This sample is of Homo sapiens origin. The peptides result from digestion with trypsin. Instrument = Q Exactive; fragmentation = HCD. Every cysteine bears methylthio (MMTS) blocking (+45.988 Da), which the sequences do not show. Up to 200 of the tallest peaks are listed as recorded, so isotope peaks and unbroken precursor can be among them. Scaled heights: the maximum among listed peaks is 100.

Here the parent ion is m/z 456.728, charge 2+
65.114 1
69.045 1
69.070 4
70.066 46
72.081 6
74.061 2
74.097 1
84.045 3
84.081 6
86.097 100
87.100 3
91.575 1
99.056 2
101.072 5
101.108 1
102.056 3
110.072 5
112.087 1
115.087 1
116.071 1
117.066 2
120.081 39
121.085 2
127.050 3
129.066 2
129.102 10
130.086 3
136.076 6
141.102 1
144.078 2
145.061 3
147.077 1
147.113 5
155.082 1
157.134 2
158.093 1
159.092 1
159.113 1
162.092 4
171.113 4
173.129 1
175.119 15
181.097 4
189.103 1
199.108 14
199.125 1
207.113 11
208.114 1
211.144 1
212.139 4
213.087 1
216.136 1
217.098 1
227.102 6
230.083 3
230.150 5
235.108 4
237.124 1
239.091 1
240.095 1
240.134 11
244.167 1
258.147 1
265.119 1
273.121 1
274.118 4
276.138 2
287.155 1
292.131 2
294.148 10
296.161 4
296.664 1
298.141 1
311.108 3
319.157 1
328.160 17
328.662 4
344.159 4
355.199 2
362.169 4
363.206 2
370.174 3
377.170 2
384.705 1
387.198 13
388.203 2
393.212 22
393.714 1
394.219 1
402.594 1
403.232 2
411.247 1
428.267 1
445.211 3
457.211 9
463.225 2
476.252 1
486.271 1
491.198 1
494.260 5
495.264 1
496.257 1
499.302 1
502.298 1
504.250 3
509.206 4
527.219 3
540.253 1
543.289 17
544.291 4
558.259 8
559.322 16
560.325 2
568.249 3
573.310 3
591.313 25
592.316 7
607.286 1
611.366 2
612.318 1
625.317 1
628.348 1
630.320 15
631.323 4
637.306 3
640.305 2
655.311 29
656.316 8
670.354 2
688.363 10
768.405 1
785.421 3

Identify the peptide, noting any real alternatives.
1. GSIPTYM[Oxidation]K (0.99)

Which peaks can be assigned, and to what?
| m/z | ion |
|---|---|
| 70.066 | imm(P) |
| 74.061 | imm(T) |
| 84.081 | imm(K-NH3) |
| 86.097 | imm(L/I) |
| 87.100 | imm(L/I) iso1 |
| 101.108 | imm(K) |
| 117.066 | a2 |
| 127.050 | b2-H2O |
| 129.102 | y1-H2O |
| 130.086 | y1-NH3 |
| 136.076 | imm(Y) |
| 145.061 | b2 |
| 147.113 | y1 |
| 171.113 | int PT-CO |
| 181.097 | int PT-H2O |
| 199.108 | int PT |
| 211.144 | int IP |
| 230.150 | a3 |
| 237.124 | int TY-CO |
| 240.134 | b3-H2O |
| 258.147 | b3 |
| 265.119 | int TY |
| 276.138 | y2-H2O |
| 294.148 | y2 |
| 296.161 | y5-CH4SO++ |
| 296.664 | y5-CH4SO++ iso1 |
| 311.108 | int YM[Oxidation] |
| 319.157 | y5-H2O++ |
| 328.160 | y5++ |
| 328.662 | y5++ iso1 |
| 344.159 | int PTY-H2O |
| 355.199 | b4 |
| 362.169 | int PTY |
| 384.705 | y6++ |
| 393.212 | y3-CH4SO |
| 394.219 | y3-CH4SO iso1 |
| 494.260 | y4-CH4SO |
| 495.264 | y4-CH4SO iso1 |
| 509.206 | int PTYM[Oxidation] |
| 540.253 | y4-H2O |
| 558.259 | y4 |
| 591.313 | y5-CH4SO |
| 592.316 | y5-CH4SO iso1 |
| 637.306 | y5-H2O |
| 655.311 | y5 |
| 656.316 | y5 iso1 |

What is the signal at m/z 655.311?
The signal at m/z 655.311 is annotated y5: the last 5 residues (PTYMK), charge 1+.

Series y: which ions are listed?
y1, y2, y4, y5 and y6.